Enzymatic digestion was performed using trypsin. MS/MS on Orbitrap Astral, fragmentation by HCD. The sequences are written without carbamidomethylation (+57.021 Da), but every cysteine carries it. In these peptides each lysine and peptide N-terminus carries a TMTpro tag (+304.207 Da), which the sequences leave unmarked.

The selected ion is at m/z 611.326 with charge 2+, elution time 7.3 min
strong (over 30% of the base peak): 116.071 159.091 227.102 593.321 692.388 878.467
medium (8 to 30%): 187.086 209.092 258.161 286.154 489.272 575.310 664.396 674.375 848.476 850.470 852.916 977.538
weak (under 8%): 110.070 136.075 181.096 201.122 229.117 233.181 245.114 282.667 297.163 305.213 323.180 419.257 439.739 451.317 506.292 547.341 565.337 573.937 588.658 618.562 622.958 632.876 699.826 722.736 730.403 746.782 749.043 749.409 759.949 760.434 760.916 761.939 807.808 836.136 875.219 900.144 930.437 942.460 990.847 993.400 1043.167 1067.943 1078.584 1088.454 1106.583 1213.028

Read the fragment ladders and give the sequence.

Converting the precursor at m/z 611.326 (2+) to neutral mass gives 1220.637 Da.

Series: b; read from: N-terminus; start: a proton (1.007):
b1 419.257: +418.250 = N with the terminal +304.21
b2 506.292: +87.035 = S
b3 593.321: +87.029 = S
b4 692.388: +99.067 = V
b5 878.467: +186.079 = W
b6 977.538: +99.071 = V
b7 1106.583: +129.045 = E
Final b -> MH+ less water: 97.05 = P

Record: peptide NSSVWVEP, matched; mass 1220.636 Da, calculated.

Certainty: 99%
What each peak is: y1 116.071, W immonium 159.091, internal VE-CO 201.122, y2-H2O 227.102, internal VE 229.117, y2 245.114, internal VW-CO 258.161, internal VW 286.154, cleaved tag 305.213, b1 419.257, b2 506.292, b3-H2O 575.310, b3 593.321, a4 664.396, b4-H2O 674.375, b4 692.388, a5 850.470, b5 878.467, b6 977.538, a7 1078.584, b7 1106.583